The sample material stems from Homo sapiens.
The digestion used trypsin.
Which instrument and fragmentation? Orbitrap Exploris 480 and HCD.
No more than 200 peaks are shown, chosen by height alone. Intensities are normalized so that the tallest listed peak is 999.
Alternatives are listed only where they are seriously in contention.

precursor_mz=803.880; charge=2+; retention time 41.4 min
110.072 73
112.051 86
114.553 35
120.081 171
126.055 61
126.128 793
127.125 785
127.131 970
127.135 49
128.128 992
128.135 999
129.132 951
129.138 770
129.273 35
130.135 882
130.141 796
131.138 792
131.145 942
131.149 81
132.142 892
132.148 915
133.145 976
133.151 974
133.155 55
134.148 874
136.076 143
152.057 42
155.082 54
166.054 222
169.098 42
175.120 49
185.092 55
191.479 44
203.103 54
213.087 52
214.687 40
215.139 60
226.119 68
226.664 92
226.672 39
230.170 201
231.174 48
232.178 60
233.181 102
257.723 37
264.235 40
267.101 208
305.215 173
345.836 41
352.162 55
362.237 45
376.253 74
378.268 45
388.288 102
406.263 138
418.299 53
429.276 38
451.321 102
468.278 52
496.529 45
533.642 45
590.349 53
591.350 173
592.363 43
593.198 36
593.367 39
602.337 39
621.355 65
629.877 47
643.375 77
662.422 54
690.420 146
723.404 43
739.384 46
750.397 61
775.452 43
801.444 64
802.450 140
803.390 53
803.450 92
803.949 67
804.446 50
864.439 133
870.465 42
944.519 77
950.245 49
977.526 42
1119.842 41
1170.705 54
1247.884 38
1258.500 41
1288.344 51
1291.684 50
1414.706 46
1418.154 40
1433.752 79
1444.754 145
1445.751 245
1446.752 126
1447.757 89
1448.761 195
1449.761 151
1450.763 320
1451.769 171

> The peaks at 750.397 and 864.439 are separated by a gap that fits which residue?
The gap amounts to 114.042; the matching residue is asparagine (N) at residue mass 114.043.

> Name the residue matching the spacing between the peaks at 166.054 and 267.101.
The gap is 101.047, which matches threonine (T), residue mass 101.048.

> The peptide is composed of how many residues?
11 residues long.

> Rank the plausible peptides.
[+304.2071]-TSQENISFETM[+15.9949]
Confidence: 99%
Close rivals: none

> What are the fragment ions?
120.08 imm(F); 126.13 tag reporter; 127.13 tag reporter; 127.13 tag reporter; 127.14 tag reporter; 128.13 tag reporter; 128.14 tag reporter; 129.13 tag reporter; 129.14 tag reporter; 130.14 tag reporter; 130.14 tag reporter; 131.14 tag reporter; 131.15 tag reporter; 131.15 tag reporter; 132.14 tag reporter; 132.15 tag reporter; 133.15 tag reporter; 133.15 tag reporter; 133.16 tag reporter; 134.15 tag reporter; 166.05 y(1); 203.10 y(2)-CH4SO; 267.10 y(2); 305.22 intact tag; 378.27 a(1); 406.26 b(1); 621.36 b(3); 750.40 b(4); 864.44 b(5); 977.53 b(6)